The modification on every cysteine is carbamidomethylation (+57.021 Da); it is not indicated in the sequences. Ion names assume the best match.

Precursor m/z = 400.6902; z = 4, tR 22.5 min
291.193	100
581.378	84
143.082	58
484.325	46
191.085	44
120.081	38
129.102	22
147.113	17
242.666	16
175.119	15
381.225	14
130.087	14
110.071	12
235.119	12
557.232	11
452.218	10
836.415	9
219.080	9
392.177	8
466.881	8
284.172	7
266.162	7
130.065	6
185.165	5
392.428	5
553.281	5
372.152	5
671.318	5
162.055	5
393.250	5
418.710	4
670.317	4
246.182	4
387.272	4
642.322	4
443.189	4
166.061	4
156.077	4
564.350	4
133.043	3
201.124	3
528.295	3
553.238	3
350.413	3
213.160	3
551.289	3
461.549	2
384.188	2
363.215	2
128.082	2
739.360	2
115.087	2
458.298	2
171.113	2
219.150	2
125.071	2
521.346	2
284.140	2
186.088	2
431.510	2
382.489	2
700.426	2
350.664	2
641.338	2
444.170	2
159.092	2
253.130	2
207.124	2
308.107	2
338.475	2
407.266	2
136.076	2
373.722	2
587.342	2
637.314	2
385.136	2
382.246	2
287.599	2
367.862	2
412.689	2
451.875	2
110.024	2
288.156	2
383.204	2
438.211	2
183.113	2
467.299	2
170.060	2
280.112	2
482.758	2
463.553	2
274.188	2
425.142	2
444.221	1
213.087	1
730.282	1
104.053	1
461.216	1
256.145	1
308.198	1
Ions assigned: 147.113 [y1 +K], 246.182 [y2 +V], 393.250 [y3 +F], 553.281 [y4 +C], 739.360 [y5 +W], 836.415 [y6 +P], 418.710 [y6++], 482.758 [y7++ +K], 551.289 [y8++ +H], 367.862 [y8+++], 637.314 [y10++ +GD], 463.553 [y11+++ +D], 129.102 [y1-H2O], 130.087 [y1-NH3], 110.071 [H immonium], 120.081 [F immonium], 133.043 [C(cam) immonium], 159.092 [W immonium]
Peptide: NPDGDHKPWCFVK
Certainty: high
PTMs: only the fixed ones
Chemical formula: C72H102N20O20S
Precursor error: +1.1 ppm
Intensity explained: 19%
From protein: Factor VII-activating protease (Habp2, Q8K0D2)
Protein's organism: Mus musculus
Neutral mass: 1598.732 Da
Order not fixed by the main ion series: N1-P2, G4-D5

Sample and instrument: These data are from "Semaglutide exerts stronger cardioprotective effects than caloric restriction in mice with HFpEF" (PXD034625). This one is from Mus musculus. Experimental condition: material: blood plasma. Digestion enzyme: trypsin. Fragmentation type: HCD.